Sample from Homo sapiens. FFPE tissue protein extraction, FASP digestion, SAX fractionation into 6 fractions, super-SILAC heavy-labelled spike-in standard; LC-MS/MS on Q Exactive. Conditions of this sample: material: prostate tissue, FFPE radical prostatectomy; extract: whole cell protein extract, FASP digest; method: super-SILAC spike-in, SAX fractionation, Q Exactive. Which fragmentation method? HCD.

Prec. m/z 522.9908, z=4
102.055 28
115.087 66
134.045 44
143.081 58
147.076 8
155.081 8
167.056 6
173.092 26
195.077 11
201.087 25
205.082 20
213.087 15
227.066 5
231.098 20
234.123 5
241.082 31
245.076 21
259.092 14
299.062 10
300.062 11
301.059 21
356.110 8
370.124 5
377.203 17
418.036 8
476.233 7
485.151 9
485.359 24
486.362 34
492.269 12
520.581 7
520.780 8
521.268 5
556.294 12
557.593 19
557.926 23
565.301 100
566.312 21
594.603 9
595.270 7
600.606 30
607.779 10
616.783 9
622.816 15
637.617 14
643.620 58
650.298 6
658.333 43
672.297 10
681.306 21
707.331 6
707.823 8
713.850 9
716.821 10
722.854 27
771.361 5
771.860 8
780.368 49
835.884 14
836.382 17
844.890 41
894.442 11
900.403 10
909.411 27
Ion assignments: E immonium (102.055); a2 (115.087); b2 (143.081); y2 (147.076); internal AE-CO (173.092); internal AE (201.087); internal DP (213.087); internal TE (231.098); internal EE-H2O (241.082); y3-NH3 (245.076); internal EE (259.092); y10 3+ (377.203); y14 3+ (520.581); y10-H2O 2+ (556.294); y10 2+ (565.301); y11 2+ (622.816); y12 2+ (658.333); y13-H2O 2+ (713.850); y13 2+ (722.854); y14-H2O 2+ (771.361); y14-NH3 2+ (771.860); y14 2+ (780.368); y15-H2O 2+ (835.884); y15-NH3 2+ (836.382); y15 2+ (844.890); y16-H2O 2+ (900.403); y16 2+ (909.411)
Best hit: AAEEEDEADPKRQKTEN[Deamidated]GA - highly likely, 95%; alternatively AAEEEDEADPKRQ[Deamidated]KTENGA - less likely, 5%
Modifications: deamidation on N17; Chemical formula: C83H133N25O38; Calculated mass: 2087.9243 Da; Precursor mass error: +4.7 ppm; Explained intensity: 57%; Protein match: Parathymosin (PTMS, P20962); Location: 82-100; Species: Homo sapiens; Order not fixed by the main ion series: P10-N17, G18-A19